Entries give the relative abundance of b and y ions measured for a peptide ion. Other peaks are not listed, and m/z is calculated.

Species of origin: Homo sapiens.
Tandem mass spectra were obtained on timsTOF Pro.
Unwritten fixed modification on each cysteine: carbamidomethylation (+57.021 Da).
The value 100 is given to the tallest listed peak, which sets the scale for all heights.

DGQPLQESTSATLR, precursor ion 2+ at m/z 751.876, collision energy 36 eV
389.251	74	y3
460.288	46	y4
547.320	41	y5
648.367	51	y6
735.400	51	y7
768.352	34	b7
855.384	40	b8
864.442	49	y8
992.501	48	y9
1105.585	17	y10
1202.638	100	y11

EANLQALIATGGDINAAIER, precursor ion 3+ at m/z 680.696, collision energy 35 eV
393.727	56	y7 2+
428.214	100	b4
594.304	44	y12 2+
627.310	47	b6
673.363	15	y6
707.388	65	y14 2+
740.394	46	b7
786.447	19	y7
853.478	64	b8
901.474	36	y8
958.495	47	y9
1015.517	53	y10
1116.564	45	y11
1187.601	53	y12

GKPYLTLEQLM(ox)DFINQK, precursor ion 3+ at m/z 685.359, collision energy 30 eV
451.753	100	b8 2+
502.298	24	y4
515.782	78	b9 2+
559.324	72	b5
641.311	6	y10 2+
649.367	49	y5
703.355	70	b12 2+
764.394	31	y6
776.889	80	b13 2+
902.498	25	b8
911.429	6	y7
1024.513	44	y8
1030.557	29	b9
1143.641	47	b10
1152.572	49	y9

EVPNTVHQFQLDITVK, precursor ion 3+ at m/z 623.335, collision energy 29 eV
347.229	10	y3
453.227	15	b8 2+
460.313	16	y4
575.340	17	y5
590.791	15	b10 2+
614.838	17	y10 2+
688.424	12	y6
714.896	36	y12 2+
761.388	19	b13 2+
771.917	20	y13 2+
777.389	27	b7
811.912	1	b14 2+
816.483	13	y7
820.444	100	y14 2+
963.551	14	y8
1091.609	14	y9
1180.575	12	b10
1228.668	3	y10

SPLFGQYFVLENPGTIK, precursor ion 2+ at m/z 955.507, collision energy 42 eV
445.245	81	b4
502.266	100	b5
515.319	65	y5
793.388	52	b7
1039.525	32	b9
1117.625	53	y10

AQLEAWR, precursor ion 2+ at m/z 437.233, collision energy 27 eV
361.198	66	y2
432.235	56	y3
561.278	75	y4
674.362	100	y5
802.421	60	y6

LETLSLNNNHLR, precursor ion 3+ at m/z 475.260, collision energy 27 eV
327.178	41	y5 2+
484.257	56	y8 2+
539.305	100	y4
540.799	27	y9 2+
653.348	42	y5
767.391	27	y6
880.475	51	y7
967.507	31	y8

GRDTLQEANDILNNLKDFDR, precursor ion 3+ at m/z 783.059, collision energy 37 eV
329.157	5	b3
400.698	30	b7 2+
437.214	44	y3
511.257	64	y8 2+
543.289	100	b5
550.752	76	b10 2+
552.241	26	y4
567.799	48	y9 2+
607.294	73	b11 2+
624.341	31	y10 2+
663.836	54	b12 2+
671.347	26	b6
680.336	21	y5
777.879	77	b14 2+
793.420	69	y6
800.390	14	b7
834.421	57	b15 2+
871.427	44	b8
907.463	48	y7
959.487	22	y16 2+
985.470	57	b9
1021.506	27	y8
1029.516	73	b18 2+
1087.030	49	b19 2+
1100.497	34	b10
1134.590	37	y9
1213.581	24	b11
1247.674	12	y10
1362.701	38	y11
1476.744	32	y12

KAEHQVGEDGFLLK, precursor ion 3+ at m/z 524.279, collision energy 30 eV
297.653	80	b5 2+
440.220	69	b8 2+
466.241	56	b4
497.733	61	b9 2+
526.244	9	b10 2+
577.371	16	y5
594.299	92	b5
599.778	75	b11 2+
621.828	95	y11 2+
721.867	100	y13 2+
750.389	53	b7
821.440	37	y7
878.462	59	y8
879.432	47	b8
977.530	65	y9
1051.480	38	b10

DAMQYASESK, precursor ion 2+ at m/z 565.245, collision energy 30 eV
234.145	14	y2
318.112	10	b3
363.187	17	y3
446.170	20	b4
450.219	39	y4
521.257	53	y5
609.234	26	b5
680.271	10	b6
684.320	100	y6
812.378	49	y7
943.419	36	y8

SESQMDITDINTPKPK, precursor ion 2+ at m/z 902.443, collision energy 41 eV
432.173	85	b4
469.313	100	y4
563.213	68	b5
570.361	83	y5
678.240	42	b6
684.404	74	y6
791.324	24	b7
797.488	67	y7
892.372	74	b8
912.515	58	y8
1007.399	69	b9
1013.563	79	y9
1126.647	45	y10
1241.674	48	y11
1372.714	47	y12
1587.805	38	y14